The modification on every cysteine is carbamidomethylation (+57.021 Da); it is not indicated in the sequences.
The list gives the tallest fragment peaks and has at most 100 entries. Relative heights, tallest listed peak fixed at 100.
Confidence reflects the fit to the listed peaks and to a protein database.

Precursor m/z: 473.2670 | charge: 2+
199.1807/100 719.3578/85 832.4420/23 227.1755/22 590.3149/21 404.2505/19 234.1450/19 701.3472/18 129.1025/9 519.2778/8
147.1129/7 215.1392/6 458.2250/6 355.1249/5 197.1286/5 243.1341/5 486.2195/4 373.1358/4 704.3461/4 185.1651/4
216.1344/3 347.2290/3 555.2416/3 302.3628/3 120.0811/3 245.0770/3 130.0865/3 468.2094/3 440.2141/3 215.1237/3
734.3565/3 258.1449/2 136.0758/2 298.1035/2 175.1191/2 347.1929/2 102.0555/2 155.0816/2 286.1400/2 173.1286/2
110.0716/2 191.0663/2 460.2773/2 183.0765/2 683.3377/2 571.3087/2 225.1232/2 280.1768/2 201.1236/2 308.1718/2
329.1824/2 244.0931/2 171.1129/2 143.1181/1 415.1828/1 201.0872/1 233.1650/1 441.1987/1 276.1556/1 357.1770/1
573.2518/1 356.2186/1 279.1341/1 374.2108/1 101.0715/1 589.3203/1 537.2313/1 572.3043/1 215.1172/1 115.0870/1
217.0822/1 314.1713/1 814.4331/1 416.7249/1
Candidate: IIEADGLSK
Probability: 99%
Modifications: none; Formula: C41H72N10O15; Monoisotopic mass: 944.5179 Da; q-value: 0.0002; Precursor neutral mass: 944.519 Da; Cleavage: one end was not made by the enzyme
Peaks accounted for:
199.1807,a2
719.3578,y7
832.4420,y8
227.1755,b2
590.3149,y6
404.2505,y4
234.1450,y2
701.3472,y7-H2O
129.1025,y1-H2O
519.2778,y5
147.1129,y1
215.1392,internal IE-CO
243.1341,internal IE
373.1358,internal EADG
216.1344,y2-H2O
347.2290,y3
130.0865,y1-NH3
258.1449,internal GLS
102.0555,imm(E)
286.1400,internal DGL
173.1286,internal LS-CO
183.0765,internal EA-H2O
225.1232,internal IE-H2O
201.1236,internal LS
244.0931,internal ADG
171.1129,internal GL
143.1181,internal GL-CO
201.0872,internal EA
357.1770,internal ADGL
356.2186,b3
572.3043,y6-H2O
314.1713,internal IEA
814.4331,y8-H2O
416.7249,y8^2

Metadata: Taxon: Legionella pneumophila. Proteolysis: trypsin. Which instrument and fragmentation? Q Exactive and HCD.